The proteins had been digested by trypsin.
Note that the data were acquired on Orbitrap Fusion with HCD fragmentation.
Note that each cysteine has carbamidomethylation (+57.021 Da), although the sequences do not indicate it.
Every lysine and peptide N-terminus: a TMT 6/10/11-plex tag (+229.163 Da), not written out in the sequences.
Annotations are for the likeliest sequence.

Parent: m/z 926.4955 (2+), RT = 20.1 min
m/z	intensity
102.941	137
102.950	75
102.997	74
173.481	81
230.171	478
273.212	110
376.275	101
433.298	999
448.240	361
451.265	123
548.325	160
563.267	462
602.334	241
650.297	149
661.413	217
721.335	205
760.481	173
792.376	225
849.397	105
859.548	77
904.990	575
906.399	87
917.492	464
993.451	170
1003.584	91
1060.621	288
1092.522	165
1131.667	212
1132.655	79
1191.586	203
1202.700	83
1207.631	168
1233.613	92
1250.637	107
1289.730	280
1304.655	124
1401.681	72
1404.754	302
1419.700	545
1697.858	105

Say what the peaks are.
376.275 y1; 433.298 y2; 548.325 y3; 661.413 y4; 760.481 y5; 859.548 y6; 1060.621 y9; 1131.667 y10; 1202.700 y11; 1289.730 y12; 1404.754 y13; 448.240 b1; 563.267 b2; 650.297 b3; 721.335 b4; 792.376 b5; 849.397 b6; 993.451 b8; 1092.522 b9; 1191.586 b10; 1304.655 b11; 1419.700 b12; 1401.681 b12-18; 917.492 prec-18^2; 230.171 intact tag

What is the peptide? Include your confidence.
W(+31.99)DSAAGGSVVLDGK
Confidence: probable, 90%

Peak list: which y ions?
y1, y2, y3, y4, y5, y6, y9, y10, y11, y12 and y13.

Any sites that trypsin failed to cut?
There are none.